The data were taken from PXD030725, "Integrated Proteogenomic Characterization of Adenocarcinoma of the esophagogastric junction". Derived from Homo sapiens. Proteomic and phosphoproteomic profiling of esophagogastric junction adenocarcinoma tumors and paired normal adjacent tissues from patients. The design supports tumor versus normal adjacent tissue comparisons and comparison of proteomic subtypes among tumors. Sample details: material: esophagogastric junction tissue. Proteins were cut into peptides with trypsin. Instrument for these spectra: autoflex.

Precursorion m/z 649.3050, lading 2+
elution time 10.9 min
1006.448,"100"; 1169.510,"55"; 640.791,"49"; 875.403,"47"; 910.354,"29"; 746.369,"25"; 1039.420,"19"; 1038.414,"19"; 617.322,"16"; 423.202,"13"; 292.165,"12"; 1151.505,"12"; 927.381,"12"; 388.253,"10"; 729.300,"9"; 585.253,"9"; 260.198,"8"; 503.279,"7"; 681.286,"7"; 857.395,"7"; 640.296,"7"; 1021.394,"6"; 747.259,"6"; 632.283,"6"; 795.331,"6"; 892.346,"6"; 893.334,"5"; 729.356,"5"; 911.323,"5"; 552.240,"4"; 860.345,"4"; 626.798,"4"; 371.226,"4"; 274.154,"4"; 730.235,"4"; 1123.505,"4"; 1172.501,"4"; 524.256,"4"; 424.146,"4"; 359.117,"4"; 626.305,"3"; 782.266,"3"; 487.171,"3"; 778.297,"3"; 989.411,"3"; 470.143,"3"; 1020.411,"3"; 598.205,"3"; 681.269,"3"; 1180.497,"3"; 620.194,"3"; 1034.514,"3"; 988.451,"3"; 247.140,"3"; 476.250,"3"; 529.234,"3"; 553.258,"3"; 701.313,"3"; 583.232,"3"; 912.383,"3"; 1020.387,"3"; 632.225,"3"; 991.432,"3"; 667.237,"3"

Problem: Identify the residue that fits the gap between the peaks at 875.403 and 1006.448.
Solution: Taking the difference yields 131.045, in agreement with methionine (M), residue mass 131.040.

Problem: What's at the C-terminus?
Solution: K, lysine.

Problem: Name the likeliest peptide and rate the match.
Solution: KYMEENDQLK, probability 0.99

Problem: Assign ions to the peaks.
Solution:
1006.448  y8
1169.510  y9
640.791  precursor-NH3 2+
875.403  y7
910.354  b7
746.369  y6
1039.420  b8 iso1
1038.414  b8
617.322  y5
423.202  b3
292.165  b2
1151.505  b9
388.253  y3
585.253  y9 2+
260.198  y2
503.279  y4
681.286  b5
857.395  y7-H2O
640.296  precursor-H2O 2+
1021.394  b8-NH3
795.331  b6
892.346  b7-H2O
893.334  b7-NH3
552.240  b4
371.226  y3-NH3
274.154  b2-H2O
1123.505  a9
359.117  internal END
778.297  b6-NH3
989.411  y8-NH3
1020.411  b8-H2O
988.451  y8-H2O

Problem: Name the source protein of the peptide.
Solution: B-cell receptor-associated protein 31 (BCAP31, P51572), residues 149 to 158.

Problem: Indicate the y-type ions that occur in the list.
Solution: y2, y3, y4, y5, y6, y7, y8 and y9.

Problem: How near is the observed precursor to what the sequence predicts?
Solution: The error is -5.0 ppm, given a calculated m/z of 649.3083.

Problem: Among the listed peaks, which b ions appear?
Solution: b2, b3, b4, b5, b6, b7, b8 and b9.